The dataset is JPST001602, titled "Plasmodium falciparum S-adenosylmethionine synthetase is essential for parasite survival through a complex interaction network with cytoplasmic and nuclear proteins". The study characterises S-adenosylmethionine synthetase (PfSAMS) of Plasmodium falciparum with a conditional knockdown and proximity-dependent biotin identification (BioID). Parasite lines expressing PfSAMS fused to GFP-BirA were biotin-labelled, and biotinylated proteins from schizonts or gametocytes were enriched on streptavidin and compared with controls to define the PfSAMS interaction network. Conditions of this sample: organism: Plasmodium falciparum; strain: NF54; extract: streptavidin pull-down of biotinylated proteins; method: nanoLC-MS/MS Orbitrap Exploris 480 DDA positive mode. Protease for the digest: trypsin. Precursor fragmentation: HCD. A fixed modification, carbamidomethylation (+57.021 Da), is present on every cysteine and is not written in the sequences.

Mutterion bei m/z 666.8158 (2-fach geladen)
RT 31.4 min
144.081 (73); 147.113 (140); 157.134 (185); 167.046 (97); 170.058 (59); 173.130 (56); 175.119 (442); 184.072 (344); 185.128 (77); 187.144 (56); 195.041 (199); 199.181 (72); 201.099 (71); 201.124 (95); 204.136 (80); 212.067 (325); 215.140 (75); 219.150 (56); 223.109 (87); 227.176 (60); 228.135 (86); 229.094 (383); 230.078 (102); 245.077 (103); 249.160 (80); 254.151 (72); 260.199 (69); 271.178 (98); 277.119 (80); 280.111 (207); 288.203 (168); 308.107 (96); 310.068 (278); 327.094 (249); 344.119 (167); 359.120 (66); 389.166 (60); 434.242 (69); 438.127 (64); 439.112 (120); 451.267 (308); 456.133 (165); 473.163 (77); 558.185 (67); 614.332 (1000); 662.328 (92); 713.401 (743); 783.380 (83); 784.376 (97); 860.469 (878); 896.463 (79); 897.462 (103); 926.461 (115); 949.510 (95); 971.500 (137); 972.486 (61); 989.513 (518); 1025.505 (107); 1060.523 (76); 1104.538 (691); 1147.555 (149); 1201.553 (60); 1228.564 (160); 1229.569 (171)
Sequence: NNDEFVYYLR, firm
Mods: none
Molecular formula: C61H85N15O19
Calculated mass: 1331.6146 Da
Bonds covered: 8 of 9
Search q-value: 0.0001
Peak assignments:
m/z 175.119: y1
m/z 201.099: a2
m/z 212.067: b2-NH3
m/z 229.094: b2
m/z 230.078: int. ND
m/z 245.077: int. DE
m/z 271.178: y2-NH3
m/z 277.119: int. EF
m/z 288.203: y2
m/z 327.094: b3-NH3
m/z 344.119: b3
m/z 359.120: int. NDE
m/z 434.242: y3-NH3
m/z 451.267: y3
m/z 456.133: b4-NH3
m/z 473.163: b4
m/z 614.332: y4
m/z 713.401: y5
m/z 860.469: y6
m/z 971.500: y7-H2O
m/z 972.486: y7-NH3
m/z 989.513: y7
m/z 1104.538: y8
m/z 1201.553: y9-NH3